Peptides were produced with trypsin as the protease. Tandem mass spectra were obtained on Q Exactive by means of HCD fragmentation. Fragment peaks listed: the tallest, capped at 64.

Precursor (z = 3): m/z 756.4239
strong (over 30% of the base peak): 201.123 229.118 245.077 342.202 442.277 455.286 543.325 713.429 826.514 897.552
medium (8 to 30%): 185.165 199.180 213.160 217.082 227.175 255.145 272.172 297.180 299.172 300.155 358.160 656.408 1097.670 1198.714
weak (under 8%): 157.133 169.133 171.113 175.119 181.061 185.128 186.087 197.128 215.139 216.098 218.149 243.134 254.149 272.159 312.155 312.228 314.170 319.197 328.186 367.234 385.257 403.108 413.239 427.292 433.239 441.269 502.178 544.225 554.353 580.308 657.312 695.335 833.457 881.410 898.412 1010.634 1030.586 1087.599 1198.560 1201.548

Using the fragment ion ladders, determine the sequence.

Neutral mass 2266.250 Da (precursor m/z 756.4239, 3+).

y ladder, read from the C-terminal end, beginning with water plus a proton (19.018):
y1 175.119: +156.101 = R
y2 272.172: +97.053 = P
y3 385.257: +113.085 = L/I
y4 442.277: +57.020 = G
y5 543.325: +101.048 = T
y6 656.408: +113.083 = L/I
y7 713.429: +57.021 = G
y8 826.514: +113.085 = L/I
y9 897.552: +71.038 = A
y10 1010.634: +113.082 = L/I
y11 1097.670: +87.036 = S
y12 1198.714: +101.044 = T
Gap from the last y ion to MH+: 1068.54 = residues left unassigned

b ions in order from the N-terminus, measured from a proton (1.007):
b2 229.118: +228.111 = a gap, perhaps D + L/I, or E + V, or M + P
b3 342.202: +113.084 = L/I
b4 455.286: +113.084 = L/I
b5 554.353: +99.067 = V

Between the cleavages of b 554.353 and y 1198.714, by the precursor mass: 515.20 = residues left unassigned

The steps fix <gap 228.111>LLV<gap 515.20>TSLALGLTGLPR, where a mass stands for residues that they leave open. L = Leu or Ile.

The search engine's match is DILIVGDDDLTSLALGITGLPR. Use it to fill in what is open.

DI accounts for the 228.111 gap (calc. 228.111).
GDDDL accounts for the 515.20 gap (calc. 515.186).
Peptide mass: 2266.242 Da (calculated).

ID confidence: 99%
Peak assignments: 157.133 -> internal LA-CO, 171.113 -> internal LG, 175.119 -> y1, 185.128 -> internal LA, 185.165 -> internal IV-CO, 197.128 -> internal LT-H2O, 199.180 -> internal IL-CO, 201.123 -> a2, 213.160 -> internal IV, 215.139 -> internal LT, 227.175 -> internal IL, 229.118 -> b2, 254.149 -> internal SLA-H2O, 255.145 -> y2-NH3, 272.159 -> internal SLA, 272.172 -> y2, 342.202 -> b3, 385.257 -> y3, 403.108 -> internal GDDD, 427.292 -> a4, 442.277 -> y4, 455.286 -> b4, 543.325 -> y5, 554.353 -> b5, 656.408 -> y6, 713.429 -> y7, 826.514 -> y8, 897.552 -> y9, 1010.634 -> y10, 1097.670 -> y11, 1198.714 -> y12
Likely interfering peptide: DEIADIIGQITTNWDFNTAK (3+, m/z 755.71): 218.149 -> y2, 245.077 -> b2, 319.197 -> y3, 358.160 -> b3, 433.239 -> y4, 544.225 -> b5, 580.308 -> y5, 657.312 -> b6, 695.335 -> y6, 881.410 -> y7